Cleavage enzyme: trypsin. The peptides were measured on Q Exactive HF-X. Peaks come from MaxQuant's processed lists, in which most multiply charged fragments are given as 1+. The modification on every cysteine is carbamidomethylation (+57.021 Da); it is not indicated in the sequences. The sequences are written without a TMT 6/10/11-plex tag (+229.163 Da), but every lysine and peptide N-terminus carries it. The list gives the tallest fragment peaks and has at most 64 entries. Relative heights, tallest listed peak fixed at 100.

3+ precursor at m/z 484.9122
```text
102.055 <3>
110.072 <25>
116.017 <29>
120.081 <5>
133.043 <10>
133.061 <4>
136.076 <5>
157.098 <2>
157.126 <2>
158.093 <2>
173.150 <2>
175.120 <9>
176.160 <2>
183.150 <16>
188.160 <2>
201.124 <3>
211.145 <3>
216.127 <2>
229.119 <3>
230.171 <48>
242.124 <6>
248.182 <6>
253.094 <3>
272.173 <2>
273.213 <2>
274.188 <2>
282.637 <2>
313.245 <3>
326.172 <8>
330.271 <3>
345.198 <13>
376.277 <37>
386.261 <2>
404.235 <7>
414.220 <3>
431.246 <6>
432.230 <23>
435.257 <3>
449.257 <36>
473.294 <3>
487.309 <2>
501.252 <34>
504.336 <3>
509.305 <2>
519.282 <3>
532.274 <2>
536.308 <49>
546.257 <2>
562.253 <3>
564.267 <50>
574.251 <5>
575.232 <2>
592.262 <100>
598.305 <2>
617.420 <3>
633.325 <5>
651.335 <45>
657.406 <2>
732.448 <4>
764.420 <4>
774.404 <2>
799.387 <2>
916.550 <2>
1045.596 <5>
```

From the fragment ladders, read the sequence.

Precursor m/z 484.9122 at 3+ works out to 1451.715 Da neutral mass.

y ions read from the C-terminal end; the starting point is water plus a proton (19.018):
y1 376.277: +357.259 = K(+229.16)
y2 536.308: +160.031 = C(+57.02)
y3 651.335: +115.027 = D
y4 764.420: +113.085 = L/I
Subtracting the last y ion from MH+: 688.30 = a gap, left open

b ladder from the N-terminus, baseline proton = 1.007:
b1 345.198: +344.191 = D with the terminal +229.16
b2 432.230: +87.032 = S
b3 592.262: +160.032 = C(+57.02)

From b 592.262, y 764.420 and the neutral mass: 97.05 = P

The matched sequence, DSCPLDCK, has a theoretical mass of 1451.715 Da. The steps do not tell L from I, so the letters chosen there are not shown by the ladders.

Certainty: 99%
Peak labels: Imm-C(cam) (133.043), internal-PL-CO (183.150), internal-LD-CO (201.124), internal-PL (211.145), internal-LD (229.119), cleaved tag (230.171), y3++ (326.172), b1 (345.198), y1 (376.277), a2 (404.235), b2-H2O (414.220), b2 (432.230), y2-NH3 (519.282), y2 (536.308), y7-NH3++ (546.257), a3 (564.267), b3-H2O (574.251), b3 (592.262), y3-H2O (633.325), y3 (651.335), y4 (764.420)